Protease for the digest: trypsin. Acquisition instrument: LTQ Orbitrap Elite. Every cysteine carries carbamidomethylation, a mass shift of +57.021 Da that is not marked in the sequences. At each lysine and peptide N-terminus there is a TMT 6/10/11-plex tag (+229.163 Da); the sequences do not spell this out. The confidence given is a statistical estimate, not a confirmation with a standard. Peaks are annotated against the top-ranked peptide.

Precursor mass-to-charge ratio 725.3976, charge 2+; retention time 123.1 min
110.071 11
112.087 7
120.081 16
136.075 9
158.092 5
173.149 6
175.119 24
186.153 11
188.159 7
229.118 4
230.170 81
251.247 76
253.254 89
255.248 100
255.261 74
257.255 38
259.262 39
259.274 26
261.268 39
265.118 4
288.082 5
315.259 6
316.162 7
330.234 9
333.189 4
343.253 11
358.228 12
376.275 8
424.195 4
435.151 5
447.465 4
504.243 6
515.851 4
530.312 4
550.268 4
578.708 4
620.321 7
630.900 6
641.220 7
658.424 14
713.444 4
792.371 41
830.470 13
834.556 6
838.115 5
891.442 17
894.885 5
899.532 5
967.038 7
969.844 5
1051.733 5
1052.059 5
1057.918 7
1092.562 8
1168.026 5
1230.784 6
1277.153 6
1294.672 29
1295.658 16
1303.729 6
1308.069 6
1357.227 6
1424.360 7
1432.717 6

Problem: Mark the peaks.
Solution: 112.09 immonium R-NH3, 120.08 immonium F, 158.09 y1-NH3, 175.12 y1, 230.17 intact tag, 316.16 y3-NH3, 330.23 a1, 333.19 y3, 358.23 b1, 620.32 b3, 658.42 y6, 792.37 b5, 830.47 y8, 891.44 b6, 1092.56 y10

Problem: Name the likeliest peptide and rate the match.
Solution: QFDGDVLLTGR - highly likely

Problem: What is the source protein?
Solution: carbonyl reductase (NADPH) (MGAL_10B076984, A0A8B6HLT3), residues 223 to 233 (other genes whose proteins hold it: 4).

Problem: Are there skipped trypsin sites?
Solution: None were missed.

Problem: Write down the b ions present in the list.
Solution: b1, b3, b5 and b6.